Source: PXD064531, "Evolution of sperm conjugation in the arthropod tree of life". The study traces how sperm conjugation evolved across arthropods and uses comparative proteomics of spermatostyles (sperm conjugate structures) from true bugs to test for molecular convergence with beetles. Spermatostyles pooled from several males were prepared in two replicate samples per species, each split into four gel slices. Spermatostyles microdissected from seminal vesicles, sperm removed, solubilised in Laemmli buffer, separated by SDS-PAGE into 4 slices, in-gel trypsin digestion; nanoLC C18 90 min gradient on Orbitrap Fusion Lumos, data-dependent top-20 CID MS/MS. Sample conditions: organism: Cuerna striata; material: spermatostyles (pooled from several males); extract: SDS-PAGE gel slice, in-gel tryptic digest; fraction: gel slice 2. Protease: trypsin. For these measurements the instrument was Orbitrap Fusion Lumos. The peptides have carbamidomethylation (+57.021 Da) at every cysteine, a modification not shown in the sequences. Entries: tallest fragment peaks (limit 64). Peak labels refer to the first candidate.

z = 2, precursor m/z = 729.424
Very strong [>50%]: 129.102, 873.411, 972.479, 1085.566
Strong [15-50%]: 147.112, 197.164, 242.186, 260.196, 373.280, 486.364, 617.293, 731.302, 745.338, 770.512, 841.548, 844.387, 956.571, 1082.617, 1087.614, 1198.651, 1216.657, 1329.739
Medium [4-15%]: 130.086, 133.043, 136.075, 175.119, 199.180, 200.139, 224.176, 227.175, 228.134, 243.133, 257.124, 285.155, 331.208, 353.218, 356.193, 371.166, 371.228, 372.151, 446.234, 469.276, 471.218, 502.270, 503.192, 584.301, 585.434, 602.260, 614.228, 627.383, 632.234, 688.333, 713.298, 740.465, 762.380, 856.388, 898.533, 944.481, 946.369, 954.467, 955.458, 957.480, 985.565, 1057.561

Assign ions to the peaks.
| m/z | ion |
|---|---|
| 147.112 | y1 +K |
| 260.196 | y2 +L |
| 373.280 | y3 +L |
| 486.364 | y4 +L |
| 585.434 | y5 +V |
| 770.512 | y7 +GQ |
| 841.548 | y8 +A |
| 956.571 | y9 +D |
| 1087.614 | y10 +M |
| 1216.657 | y11 +E |
| 1329.739 | y12 +L |
| 242.186 | b2 +KL |
| 371.228 | b3 +E |
| 502.270 | b4 +M |
| 617.293 | b5 +D |
| 688.333 | b6 +A |
| 873.411 | b8 +GQ |
| 972.479 | b9 +V |
| 1085.566 | b10 +L |
| 1198.651 | b11 +L |
| 129.102 | y1-18 |
| 130.086 | y1-17 |
| 224.176 | b2-18 |
| 353.218 | b3-18 |
| 856.388 | b8-17 |
| 954.467 | b9-18 |
| 955.458 | b9-17 |
| 944.481 | a9 |
| 199.180 | internal-LL-28 |
| 200.139 | internal-QV-28 |
| 227.175 | internal-LL |
| 228.134 | internal-QV |
| 243.133 | internal-LE |
| 257.124 | internal-AGQ |
| 285.155 | internal-GQV |
| 356.193 | internal-AGQV |
| 372.151 | internal-DAGQ |

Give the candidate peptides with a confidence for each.
1. KLEMDAGQVLLLK - 99%